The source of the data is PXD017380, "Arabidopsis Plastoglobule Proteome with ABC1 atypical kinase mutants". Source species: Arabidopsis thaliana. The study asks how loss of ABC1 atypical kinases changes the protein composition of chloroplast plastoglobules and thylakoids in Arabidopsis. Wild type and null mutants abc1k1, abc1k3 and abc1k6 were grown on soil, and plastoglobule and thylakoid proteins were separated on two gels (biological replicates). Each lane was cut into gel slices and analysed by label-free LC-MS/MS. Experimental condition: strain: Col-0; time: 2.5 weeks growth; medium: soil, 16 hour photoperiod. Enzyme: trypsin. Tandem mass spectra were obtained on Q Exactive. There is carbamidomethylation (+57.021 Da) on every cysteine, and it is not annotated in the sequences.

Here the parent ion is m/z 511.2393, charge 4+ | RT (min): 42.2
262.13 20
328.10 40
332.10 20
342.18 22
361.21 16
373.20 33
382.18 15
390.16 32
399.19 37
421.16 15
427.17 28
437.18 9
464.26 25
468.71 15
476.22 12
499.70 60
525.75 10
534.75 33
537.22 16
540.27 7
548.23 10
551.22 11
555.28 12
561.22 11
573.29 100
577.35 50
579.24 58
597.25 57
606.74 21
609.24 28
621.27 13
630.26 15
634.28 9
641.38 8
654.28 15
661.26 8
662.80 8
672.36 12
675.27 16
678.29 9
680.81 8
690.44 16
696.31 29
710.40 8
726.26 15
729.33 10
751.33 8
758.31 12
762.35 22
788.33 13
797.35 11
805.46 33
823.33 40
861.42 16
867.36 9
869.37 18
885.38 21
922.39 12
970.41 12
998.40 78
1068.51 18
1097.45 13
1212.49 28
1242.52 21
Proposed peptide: NNLGWPYEPFQVPDDVK, carrying an aluminium ion in place of three protons (+23.958 Da) at an undetermined site
Confidence: 90%
Annotated peaks:
342.18 b3
361.21 y3
382.18 b4-NH3
555.28 y5-H2O
573.29 y5
672.36 y6
680.81 y11^2
729.33 y12^2
970.41 a8
998.40 b8
1242.52 b10